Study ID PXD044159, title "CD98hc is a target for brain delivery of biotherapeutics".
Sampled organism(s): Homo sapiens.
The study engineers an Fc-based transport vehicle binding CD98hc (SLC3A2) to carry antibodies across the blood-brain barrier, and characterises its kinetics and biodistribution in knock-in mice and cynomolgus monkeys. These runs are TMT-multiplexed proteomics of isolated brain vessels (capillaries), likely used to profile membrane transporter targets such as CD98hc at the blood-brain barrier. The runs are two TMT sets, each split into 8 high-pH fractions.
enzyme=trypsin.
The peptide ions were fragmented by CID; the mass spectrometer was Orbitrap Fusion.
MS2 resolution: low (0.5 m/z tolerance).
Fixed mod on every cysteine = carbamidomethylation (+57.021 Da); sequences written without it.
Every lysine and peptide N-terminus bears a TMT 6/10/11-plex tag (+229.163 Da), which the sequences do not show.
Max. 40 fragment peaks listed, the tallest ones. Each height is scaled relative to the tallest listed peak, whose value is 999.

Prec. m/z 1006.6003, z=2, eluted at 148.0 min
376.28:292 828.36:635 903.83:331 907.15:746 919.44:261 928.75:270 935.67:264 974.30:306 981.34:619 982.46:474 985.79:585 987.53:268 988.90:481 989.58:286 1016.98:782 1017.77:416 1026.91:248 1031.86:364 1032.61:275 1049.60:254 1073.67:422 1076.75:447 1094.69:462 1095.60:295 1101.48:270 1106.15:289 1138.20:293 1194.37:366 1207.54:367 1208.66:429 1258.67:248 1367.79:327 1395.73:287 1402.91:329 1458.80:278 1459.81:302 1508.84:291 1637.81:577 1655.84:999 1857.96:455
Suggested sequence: GAPVGGHILSYLLEK (high)
Molecular formula: C88[13C]8H156N20[15N]2O24
Explained intensity: 23%
Protein's organism: Homo sapiens
Measured neutral mass: 2011.186 Da
Stretches of unproven order: G1-A2, P3-V4, G5-H7, S10-E14
Annotation:
ion	m/z
y1	376.28
y6	981.34
y7	1094.69
y8	1207.54
y11	1458.80
y13^2	828.36
y6+i	982.46
y7+i	1095.60
y11+i	1459.81